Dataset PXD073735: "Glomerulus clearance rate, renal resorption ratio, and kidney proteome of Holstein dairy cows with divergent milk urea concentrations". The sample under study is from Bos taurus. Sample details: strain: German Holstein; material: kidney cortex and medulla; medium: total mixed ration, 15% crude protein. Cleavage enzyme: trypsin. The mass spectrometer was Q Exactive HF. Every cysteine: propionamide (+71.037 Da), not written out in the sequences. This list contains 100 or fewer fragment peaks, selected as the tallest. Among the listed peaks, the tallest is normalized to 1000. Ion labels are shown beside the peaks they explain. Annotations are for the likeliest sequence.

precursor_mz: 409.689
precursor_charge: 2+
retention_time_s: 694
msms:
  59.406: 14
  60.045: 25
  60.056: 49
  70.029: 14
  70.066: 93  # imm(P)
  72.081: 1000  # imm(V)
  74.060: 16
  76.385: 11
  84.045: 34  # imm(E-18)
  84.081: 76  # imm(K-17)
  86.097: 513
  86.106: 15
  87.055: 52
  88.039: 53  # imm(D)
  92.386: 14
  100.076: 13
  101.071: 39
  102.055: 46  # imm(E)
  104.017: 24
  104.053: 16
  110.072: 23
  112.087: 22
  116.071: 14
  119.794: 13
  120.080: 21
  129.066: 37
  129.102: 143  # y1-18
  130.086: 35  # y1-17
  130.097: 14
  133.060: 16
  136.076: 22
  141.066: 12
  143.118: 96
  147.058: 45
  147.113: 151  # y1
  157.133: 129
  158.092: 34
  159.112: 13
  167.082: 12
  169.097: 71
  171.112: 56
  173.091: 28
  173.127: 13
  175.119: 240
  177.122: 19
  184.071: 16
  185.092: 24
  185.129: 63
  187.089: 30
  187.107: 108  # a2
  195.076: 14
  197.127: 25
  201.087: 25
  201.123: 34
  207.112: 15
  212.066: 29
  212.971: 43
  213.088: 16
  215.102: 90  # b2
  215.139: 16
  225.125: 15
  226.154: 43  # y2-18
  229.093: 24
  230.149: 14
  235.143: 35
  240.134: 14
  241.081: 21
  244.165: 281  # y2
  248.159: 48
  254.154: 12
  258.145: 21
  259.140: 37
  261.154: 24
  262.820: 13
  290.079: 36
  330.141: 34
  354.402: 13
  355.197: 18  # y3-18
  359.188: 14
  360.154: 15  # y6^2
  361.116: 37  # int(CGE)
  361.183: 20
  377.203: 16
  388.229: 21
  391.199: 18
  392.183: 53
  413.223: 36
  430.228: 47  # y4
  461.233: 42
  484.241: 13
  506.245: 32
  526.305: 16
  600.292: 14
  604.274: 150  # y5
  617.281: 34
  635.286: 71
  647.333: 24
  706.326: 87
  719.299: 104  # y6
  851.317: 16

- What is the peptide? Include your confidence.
  VDCGEPK, probability 0.95

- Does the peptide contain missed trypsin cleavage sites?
  The peptide contains none.

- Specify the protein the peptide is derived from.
  Lysine--tRNA ligase (KARS1, F1MMK8), residues 193 to 199.